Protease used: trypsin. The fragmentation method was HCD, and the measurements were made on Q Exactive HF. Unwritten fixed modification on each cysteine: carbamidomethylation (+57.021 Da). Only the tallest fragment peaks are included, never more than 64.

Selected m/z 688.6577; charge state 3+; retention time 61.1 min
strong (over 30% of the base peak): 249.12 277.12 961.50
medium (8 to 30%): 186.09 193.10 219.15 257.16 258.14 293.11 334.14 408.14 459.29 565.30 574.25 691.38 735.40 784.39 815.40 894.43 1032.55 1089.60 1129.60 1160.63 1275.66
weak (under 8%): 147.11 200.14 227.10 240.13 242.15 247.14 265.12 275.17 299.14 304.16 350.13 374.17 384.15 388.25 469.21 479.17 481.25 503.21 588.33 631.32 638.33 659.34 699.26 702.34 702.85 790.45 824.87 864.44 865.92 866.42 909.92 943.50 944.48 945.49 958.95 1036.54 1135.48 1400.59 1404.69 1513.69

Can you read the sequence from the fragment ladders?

The neutral mass is 2062.951 Da for the 3+ precursor at m/z 688.6577.

Here is the y series, read from the C-terminus and starting from water plus a proton (19.018):
y1 147.11: +128.09 = K
y2 275.17: +128.06 = Q
y3 388.25: +113.08 = L/I
y4 459.29: +71.04 = A
y5 588.33: +129.04 = E
y6 735.40: +147.07 = F
y7 864.44: +129.04 = E
y8 961.50: +97.06 = P
y9 1089.60: +128.10 = K
y10 1160.63: +71.03 = A
y11 1275.66: +115.03 = D
y12 1404.69: +129.03 = E
Subtract the last y ion from the whole peptide (MH+): 659.27 = a stretch that the mass alone does not identify

The b ladder begins at 1.007 (a proton) and is read from the N-terminus:
b2 277.12: +276.11 = a gap that may be E + F (this step gives no order)
b3 334.14: +57.02 = G

Between the cleavages of b 334.14 and y 1404.69, by the precursor mass: 326.14 = possibly Y + Y

These steps get as far as <gap 276.11>G<gap 326.14>EDAKPEFEALQK, leaving the gaps open. Read L as L or I.

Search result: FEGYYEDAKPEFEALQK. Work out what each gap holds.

276.11 = FE (calculated 276.111)
326.14 = YY (calculated 326.127)
The peptide's calculated mass is 2062.952 Da.

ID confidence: 0.99
Annotated peaks:
m/z 147.11: y1
m/z 200.14: internal-AK
m/z 227.10: internal-PE
m/z 242.15: internal-LQ
m/z 249.12: a2
m/z 257.16: y2-18
m/z 258.14: y2-17
m/z 265.12: internal-YE-28
m/z 275.17: y2
m/z 277.12: b2
m/z 293.11: internal-YE
m/z 334.14: b3
m/z 350.13: internal-EGY
m/z 374.17: internal-PEF
m/z 384.15: internal-GYY
m/z 388.25: y3
m/z 408.14: internal-YED
m/z 459.29: y4
m/z 479.17: internal-YEDA
m/z 481.25: y8(2+)
m/z 503.21: internal-PEFE
m/z 574.25: internal-PEFEA
m/z 588.33: y5
m/z 638.33: y11(2+)
m/z 702.85: y12(2+)
m/z 735.40: y6
m/z 784.39: y13(2+)
m/z 864.44: y7
m/z 865.92: y14(2+)
m/z 866.42: y14(2+) iso1
m/z 894.43: y15(2+)
m/z 944.48: y8-17
m/z 958.95: y16(2+)
m/z 961.50: y8
m/z 1089.60: y9
m/z 1160.63: y10
m/z 1275.66: y11
m/z 1404.69: y12
Likely co-fragmented peptide: VFPAGNVGGPSFVK [z=2] - b2 247.14, y7 691.38, y8 790.45, y11 1032.55, y12 1129.60